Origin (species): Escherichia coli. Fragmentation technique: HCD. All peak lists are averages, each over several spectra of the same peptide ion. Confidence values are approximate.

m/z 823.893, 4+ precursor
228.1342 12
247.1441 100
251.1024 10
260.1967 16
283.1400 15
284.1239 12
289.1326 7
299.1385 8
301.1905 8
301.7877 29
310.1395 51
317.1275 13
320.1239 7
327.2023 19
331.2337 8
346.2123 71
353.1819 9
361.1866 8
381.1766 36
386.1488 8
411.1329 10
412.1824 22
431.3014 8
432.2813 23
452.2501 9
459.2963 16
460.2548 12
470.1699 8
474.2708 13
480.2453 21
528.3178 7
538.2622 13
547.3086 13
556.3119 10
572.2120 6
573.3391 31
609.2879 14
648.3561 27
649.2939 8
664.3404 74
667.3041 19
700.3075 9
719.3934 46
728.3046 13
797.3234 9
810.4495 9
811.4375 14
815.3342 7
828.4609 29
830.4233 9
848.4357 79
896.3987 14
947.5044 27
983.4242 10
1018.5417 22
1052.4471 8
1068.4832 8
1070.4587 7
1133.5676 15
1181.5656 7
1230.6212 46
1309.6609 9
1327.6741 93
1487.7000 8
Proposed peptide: VFVINPGTPNAEC[+57.0215]GVSYC[+57.0215]PPDAVEATDTALK - very strong, 99%
PTMs: carbamidomethylation on C13 and carbamidomethylation on C18; Molecular formula: C143H222N36O49S2; Protein match: Fe/S biogenesis protein NfuA (nfuA, P63020); Position in protein: 27-57
Ions assigned:
228.1342 12 int. IN
247.1441 100 b2
251.1024 10 int. SY
260.1967 16 y2
283.1400 15 int. PNA
284.1239 12 int. PDA
289.1326 7 ?
299.1385 8 ?
301.1905 8 ?
301.7877 29 ?
310.1395 51 int. PPD
317.1275 13 int. C[+57.0215]GV
320.1239 7 ?
327.2023 19 int. VIN
331.2337 8 y3
346.2123 71 b3
353.1819 9 int. PGTP
361.1866 8 ?
381.1766 36 int. PPDA
386.1488 8 ?
411.1329 10 int. SYC[+57.0215]
412.1824 22 int. PNAE
431.3014 8 a4
432.2813 23 y4
452.2501 9 ?
459.2963 16 b4
460.2548 12 ?
470.1699 8 int. C[+57.0215]PPD
474.2708 13 int. FVIN
480.2453 21 int. PPDAV
528.3178 7 ?
538.2622 13 int. PGTPNA
547.3086 13 y5
556.3119 10 b5-17
572.2120 6 int. PNAEC[+57.0215]
573.3391 31 b5
609.2879 14 int. PPDAVE
648.3561 27 y6
649.2939 8 ?
664.3404 74 y13^2+
667.3041 19 ?
700.3075 9 ?
719.3934 46 y7
728.3046 13 ?
797.3234 9 ?
810.4495 9 b8-18
811.4375 14 b8-17
815.3342 7 ?
828.4609 29 b8
830.4233 9 y8-18
848.4357 79 y8
896.3987 14 ?
947.5044 27 y9
983.4242 10 ?
1018.5417 22 y10
1052.4471 8 ?
1068.4832 8 ?
1070.4587 7 ?
1133.5676 15 y11
1181.5656 7 ?
1230.6212 46 y12
1309.6609 9 y13-18
1327.6741 93 y13
1487.7000 8 y14